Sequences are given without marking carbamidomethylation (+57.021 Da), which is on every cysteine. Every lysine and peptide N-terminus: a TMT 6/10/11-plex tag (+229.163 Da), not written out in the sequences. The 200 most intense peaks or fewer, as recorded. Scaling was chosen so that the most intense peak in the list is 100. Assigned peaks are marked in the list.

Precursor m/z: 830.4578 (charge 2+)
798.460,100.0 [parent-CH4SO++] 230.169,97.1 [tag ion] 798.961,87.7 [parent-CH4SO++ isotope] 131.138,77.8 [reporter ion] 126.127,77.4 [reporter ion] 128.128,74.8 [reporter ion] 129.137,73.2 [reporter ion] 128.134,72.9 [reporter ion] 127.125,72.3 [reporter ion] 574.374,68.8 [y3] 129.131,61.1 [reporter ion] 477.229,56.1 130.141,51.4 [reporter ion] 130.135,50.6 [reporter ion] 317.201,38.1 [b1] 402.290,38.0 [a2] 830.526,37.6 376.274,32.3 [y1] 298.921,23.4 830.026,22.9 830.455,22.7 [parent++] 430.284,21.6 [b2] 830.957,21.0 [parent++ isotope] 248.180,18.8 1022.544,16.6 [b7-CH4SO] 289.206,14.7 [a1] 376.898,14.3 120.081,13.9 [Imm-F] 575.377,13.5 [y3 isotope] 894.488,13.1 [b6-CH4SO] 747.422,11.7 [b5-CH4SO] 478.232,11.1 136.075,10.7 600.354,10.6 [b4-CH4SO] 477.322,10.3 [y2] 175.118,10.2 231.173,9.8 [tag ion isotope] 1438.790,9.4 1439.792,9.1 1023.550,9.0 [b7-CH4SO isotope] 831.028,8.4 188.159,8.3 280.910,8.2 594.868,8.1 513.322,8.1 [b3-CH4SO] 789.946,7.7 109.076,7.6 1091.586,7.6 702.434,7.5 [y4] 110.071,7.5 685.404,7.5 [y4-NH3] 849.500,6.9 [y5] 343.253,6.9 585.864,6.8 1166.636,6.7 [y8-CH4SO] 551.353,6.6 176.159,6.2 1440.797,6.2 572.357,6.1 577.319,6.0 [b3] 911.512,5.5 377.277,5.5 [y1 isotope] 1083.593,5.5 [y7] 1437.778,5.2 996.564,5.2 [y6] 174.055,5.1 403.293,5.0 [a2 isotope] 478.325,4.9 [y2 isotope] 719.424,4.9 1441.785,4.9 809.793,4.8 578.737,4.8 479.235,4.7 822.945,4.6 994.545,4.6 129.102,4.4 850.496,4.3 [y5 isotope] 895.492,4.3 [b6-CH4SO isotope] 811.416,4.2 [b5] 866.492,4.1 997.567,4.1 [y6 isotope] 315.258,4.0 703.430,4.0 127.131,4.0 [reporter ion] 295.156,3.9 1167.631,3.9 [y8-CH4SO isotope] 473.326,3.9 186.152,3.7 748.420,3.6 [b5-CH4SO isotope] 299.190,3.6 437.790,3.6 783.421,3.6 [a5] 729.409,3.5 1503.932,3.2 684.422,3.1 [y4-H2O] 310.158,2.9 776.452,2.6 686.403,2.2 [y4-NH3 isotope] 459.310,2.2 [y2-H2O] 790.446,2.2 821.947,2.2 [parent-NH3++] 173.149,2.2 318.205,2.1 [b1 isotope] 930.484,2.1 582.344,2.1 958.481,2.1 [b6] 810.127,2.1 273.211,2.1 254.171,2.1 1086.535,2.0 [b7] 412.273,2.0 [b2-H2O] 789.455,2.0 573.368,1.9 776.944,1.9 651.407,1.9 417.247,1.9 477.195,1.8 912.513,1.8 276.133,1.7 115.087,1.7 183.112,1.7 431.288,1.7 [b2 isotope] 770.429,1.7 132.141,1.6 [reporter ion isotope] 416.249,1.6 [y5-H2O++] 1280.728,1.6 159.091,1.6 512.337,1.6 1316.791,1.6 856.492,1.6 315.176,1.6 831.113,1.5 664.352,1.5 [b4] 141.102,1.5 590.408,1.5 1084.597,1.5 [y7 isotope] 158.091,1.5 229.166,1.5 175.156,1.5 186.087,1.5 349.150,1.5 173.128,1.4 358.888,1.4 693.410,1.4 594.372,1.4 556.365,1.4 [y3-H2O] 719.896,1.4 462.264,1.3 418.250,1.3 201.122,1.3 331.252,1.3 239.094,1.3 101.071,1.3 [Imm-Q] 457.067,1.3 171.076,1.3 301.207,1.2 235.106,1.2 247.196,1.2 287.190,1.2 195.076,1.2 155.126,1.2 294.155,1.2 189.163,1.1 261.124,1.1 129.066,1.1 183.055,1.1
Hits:
- SIM[+15.9949]SFFQPTK [near certain]
Mods: oxidation on M3 | Error: -5.8 ppm | Matched intensity: 73% | Backbone bonds with an ion: 9 of 9 | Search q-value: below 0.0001 | Species: Mus musculus | Observed mass: 1658.901 Da

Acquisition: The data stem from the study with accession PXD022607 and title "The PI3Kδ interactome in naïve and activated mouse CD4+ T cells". Biological source: Mus musculus. Affinity purification of biotin-tagged PI3K p110δ from primary mouse CD4+ T cells, compared with control purifications from BirA-only mice, identifies the p110δ interactome. Purifications from unstimulated and TCR-stimulated cells were compared, and the interactome of naïve CD4+ T cells was compared with that of IL-2-expanded T cell blasts. Three independent experiments were TMT10plex-labelled and pooled. Experimental condition: material: CD4+ T cell blasts; extract: streptavidin affinity purification; mixed: p110δ-AviTag vs control pull-down, unstimulated vs TCR-stimulated. Proteolysis was carried out with trypsin. Fragmentation by HCD; spectra measured on Q Exactive Plus.